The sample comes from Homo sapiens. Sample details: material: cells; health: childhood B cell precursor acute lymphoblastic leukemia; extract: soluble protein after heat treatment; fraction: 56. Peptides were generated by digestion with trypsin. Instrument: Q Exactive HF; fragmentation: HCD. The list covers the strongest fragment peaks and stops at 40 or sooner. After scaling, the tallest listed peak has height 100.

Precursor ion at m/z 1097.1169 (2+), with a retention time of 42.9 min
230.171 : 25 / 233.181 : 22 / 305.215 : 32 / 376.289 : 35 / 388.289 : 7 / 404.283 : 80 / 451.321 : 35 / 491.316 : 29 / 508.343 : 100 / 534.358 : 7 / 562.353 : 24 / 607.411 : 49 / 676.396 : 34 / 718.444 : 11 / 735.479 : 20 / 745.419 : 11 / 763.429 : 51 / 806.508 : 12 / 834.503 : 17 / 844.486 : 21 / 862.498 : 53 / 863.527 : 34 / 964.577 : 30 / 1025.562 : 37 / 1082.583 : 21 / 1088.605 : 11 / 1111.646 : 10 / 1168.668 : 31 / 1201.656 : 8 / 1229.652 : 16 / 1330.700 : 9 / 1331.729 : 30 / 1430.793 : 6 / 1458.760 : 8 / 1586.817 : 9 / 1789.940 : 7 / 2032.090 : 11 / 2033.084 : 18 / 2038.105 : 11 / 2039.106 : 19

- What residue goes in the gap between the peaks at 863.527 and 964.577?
  The interval measures 101.050 and matches threonine (T), residue mass 101.048.

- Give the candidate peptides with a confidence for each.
  [+304.2071]-VSANSVYGFTGAQVGK[+304.2071]
Probability correct: 0.99
Runners-up: nothing close

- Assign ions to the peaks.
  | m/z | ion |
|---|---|
| 305.215 | tag ion |
| 376.289 | a1 |
| 404.283 | b1 |
| 451.321 | y1 |
| 491.316 | b2 |
| 508.343 | y2 |
| 534.358 | a3 |
| 562.353 | b3 |
| 607.411 | y3 |
| 676.396 | b4 |
| 718.444 | y4-NH3 |
| 745.419 | b5-H2O |
| 763.429 | b5 |
| 806.508 | y5 |
| 834.503 | a6 |
| 844.486 | b6-H2O |
| 862.498 | b6 |
| 863.527 | y6 |
| 964.577 | y7 |
| 1025.562 | b7 |
| 1082.583 | b8 |
| 1088.605 | p-NH3^2 |
| 1111.646 | y8 |
| 1168.668 | y9 |
| 1201.656 | a9 |
| 1229.652 | b9 |
| 1330.700 | b10 |
| 1331.729 | y10 |
| 1430.793 | y11 |
| 1458.760 | b12 |
| 1586.817 | b13 |
| 1789.940 | y15 |